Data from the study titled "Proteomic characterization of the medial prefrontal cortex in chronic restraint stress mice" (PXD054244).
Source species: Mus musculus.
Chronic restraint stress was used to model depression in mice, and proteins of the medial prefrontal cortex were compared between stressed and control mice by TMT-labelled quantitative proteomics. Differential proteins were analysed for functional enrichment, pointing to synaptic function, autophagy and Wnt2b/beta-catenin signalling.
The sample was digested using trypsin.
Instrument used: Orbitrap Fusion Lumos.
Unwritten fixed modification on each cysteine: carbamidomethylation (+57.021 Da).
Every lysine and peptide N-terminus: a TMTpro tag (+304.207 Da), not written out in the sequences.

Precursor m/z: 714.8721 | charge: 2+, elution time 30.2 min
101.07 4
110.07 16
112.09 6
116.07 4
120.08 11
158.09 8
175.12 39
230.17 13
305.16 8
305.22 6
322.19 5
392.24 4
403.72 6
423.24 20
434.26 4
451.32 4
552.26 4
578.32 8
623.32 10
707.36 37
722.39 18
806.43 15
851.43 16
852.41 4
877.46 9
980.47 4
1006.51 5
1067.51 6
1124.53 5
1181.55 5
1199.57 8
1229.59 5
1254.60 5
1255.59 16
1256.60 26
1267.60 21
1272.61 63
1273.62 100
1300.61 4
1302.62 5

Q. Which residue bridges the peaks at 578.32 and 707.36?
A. The match is glutamate (E): gap 129.04, residue mass 129.04.

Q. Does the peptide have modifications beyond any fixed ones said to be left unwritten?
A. No.

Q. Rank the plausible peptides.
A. GSEEVAETFR
Est. probability: 99%

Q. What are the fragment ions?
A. 112.09 [imm(R-NH3)], 120.08 [imm(F)], 158.09 [y1-NH3], 175.12 [y1], 305.16 [y2-NH3], 305.22 [tag ion], 322.19 [y2], 423.24 [y3], 578.32 [b3], 623.32 [y5], 707.36 [b4], 722.39 [y6], 806.43 [b5], 851.43 [y7], 877.46 [b6], 980.47 [y8], 1006.51 [b7], 1067.51 [y9]